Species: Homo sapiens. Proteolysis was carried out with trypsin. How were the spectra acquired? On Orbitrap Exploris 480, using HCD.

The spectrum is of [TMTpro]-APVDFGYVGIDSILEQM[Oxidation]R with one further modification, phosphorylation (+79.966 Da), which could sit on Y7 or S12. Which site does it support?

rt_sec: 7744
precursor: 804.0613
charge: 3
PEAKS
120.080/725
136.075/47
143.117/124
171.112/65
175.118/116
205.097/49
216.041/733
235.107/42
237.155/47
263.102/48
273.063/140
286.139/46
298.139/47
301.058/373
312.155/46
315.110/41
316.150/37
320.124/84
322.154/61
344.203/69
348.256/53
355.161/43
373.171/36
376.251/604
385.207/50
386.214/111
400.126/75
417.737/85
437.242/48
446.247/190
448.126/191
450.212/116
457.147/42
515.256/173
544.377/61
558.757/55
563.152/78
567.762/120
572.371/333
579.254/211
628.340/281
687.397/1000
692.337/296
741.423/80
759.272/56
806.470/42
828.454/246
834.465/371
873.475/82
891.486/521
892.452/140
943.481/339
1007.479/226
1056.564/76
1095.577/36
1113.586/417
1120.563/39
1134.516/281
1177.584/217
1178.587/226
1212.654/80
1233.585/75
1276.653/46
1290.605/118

Modification site Y7, peptide [TMTpro]-APVDFGY[Phospho]VGIDSILEQM[Oxidation]R. Compatible with y8 at 1007.479, b7 at 1134.516 and y10 at 1177.584: Y7. Not compatible: S12.

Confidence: confident
Ion assignments: 120.080 immonium F, 136.075 immonium Y, 143.117 int GI-CO, 171.112 int GI, 175.118 y1, 205.097 int FG, 216.041 immonium Y(ph), 235.107 int DF-CO, 263.102 int DF, 273.063 int GY[Phospho]-CO, 286.139 int GID, 298.139 int IDS-H2O, 301.058 int GY[Phospho], 312.155 int PVD, 316.150 int IDS, 320.124 int DFG, 322.154 y2, 348.256 a1, 373.171 int GIDS, 376.251 b1, 385.207 int VGID, 386.214 y3-CH4SO, 400.126 int GY[Phospho]V, 448.126 int FGY[Phospho], 450.212 y3, 457.147 int GY[Phospho]VG, 515.256 y4-CH4SO, 544.377 a3, 563.152 int DFGY[Phospho], 572.371 b3, 579.254 y4, 628.340 y5-CH4SO, 687.397 b4, 692.337 y5, 741.423 y6-CH4SO, 759.272 int PVDFGY[Phospho], 806.470 a5, 828.454 y7-CH4SO, 834.465 b5, 873.475 b6-H2O, 891.486 b6, 892.452 y7, 943.481 y8-CH4SO, 1007.479 y8, 1056.564 y9-CH4SO, 1113.586 y10-CH4SO, 1120.563 y9, 1134.516 b7, 1177.584 y10, 1178.587 y10 13C, 1212.654 y11-CH4SO, 1233.585 b8, 1276.653 y11, 1290.605 b9